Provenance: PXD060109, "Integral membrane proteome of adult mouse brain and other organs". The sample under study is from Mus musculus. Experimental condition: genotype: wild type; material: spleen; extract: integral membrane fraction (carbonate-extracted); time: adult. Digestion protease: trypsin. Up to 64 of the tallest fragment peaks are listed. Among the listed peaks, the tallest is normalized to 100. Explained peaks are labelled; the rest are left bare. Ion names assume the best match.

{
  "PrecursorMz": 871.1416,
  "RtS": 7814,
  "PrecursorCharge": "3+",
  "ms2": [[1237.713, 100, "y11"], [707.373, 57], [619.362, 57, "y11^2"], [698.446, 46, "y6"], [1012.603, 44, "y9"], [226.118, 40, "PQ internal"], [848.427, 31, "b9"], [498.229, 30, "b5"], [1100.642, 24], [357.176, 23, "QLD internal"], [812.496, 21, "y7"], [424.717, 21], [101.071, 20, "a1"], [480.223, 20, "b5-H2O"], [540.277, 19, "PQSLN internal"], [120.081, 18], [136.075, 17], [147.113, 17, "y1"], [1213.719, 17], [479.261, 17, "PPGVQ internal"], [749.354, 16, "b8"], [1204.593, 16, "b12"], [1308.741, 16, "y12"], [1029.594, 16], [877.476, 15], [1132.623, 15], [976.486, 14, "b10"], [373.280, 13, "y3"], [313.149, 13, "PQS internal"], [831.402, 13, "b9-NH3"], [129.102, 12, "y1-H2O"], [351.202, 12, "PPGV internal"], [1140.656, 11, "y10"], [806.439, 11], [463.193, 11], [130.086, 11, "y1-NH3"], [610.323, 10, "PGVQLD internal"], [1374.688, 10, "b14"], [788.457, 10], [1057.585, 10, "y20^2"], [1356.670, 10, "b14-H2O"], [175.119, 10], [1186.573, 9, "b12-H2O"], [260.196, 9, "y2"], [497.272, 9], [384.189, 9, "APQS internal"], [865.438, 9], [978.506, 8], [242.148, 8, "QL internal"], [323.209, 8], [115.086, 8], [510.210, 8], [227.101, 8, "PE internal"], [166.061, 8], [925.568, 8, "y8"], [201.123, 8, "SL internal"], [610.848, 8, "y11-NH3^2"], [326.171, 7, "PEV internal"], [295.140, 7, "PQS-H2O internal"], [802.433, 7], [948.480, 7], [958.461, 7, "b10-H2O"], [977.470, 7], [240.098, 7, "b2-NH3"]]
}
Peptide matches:
#1 QQGPSPPGVQLDVAPQSLNPEVLLK	secure
Formula: C116H191N31O37
Calculated mass: 2610.4017 Da
Share of listed intensity explained: 71%
Bonds covered: 15 of 24
Protein: Bcl-2-like protein 13 (Bcl2l13, P59017)
Residues: 31-55
Protein's organism: Mus musculus